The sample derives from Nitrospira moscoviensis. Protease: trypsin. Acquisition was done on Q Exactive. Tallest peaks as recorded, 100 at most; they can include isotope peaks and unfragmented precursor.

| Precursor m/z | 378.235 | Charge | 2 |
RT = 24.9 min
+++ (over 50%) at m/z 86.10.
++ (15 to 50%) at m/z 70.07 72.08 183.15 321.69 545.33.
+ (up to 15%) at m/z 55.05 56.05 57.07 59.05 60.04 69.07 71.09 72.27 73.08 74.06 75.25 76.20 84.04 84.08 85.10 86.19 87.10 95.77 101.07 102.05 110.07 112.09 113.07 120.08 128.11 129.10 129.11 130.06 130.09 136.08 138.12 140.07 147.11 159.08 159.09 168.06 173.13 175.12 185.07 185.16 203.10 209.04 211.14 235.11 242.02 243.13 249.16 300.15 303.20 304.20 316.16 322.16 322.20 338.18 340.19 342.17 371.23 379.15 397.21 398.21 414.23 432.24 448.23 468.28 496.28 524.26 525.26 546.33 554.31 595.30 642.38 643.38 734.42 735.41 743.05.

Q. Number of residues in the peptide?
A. It has 7 residues.

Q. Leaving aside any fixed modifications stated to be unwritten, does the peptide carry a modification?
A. No, there is none to report.

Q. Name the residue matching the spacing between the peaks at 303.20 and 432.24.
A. The gap amounts to 129.04; the matching residue is glutamate (E) at residue mass 129.04.

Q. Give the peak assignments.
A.
ion	m/z
y1 +K	147.11
y3 +GV	303.20
y4 +E	432.24
y5 +L	545.33
y6 +P	642.38
y6^2	321.69
b2 +IP	211.14
y1-H2O	129.10
y1-NH3	130.09
y4-H2O	414.23
a2	183.15
internal-LE	243.13
internal-LEG	300.15
internal-PLE	340.19
internal-PLEG	397.21
internal-PLEGV	496.28
Imm-P	70.07
Imm-V	72.08
Imm-E-H2O	84.04
Imm-K-NH3	84.08
Imm-L/I	86.10
Imm-E	102.05
Imm-V isotope	73.08
Imm-L/I isotope	87.10
y3 isotope	304.20
y6^2 isotope	322.20
internal-PLEG isotope	398.21
y5 isotope	546.33
y6 isotope	643.38

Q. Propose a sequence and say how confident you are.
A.
#1 IPLEGVK (99%)

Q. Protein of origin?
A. Putative dihydroflavonol-4-reductase (dfrA, A0A0K2G7R6), residues 280 to 286.

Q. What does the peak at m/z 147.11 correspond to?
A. The peak at m/z 147.11 is the ion y1, which here means the last residue (K), charge 1+.

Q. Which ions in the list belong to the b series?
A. b2.

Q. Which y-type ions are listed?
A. y1, y3, y4, y5 and y6.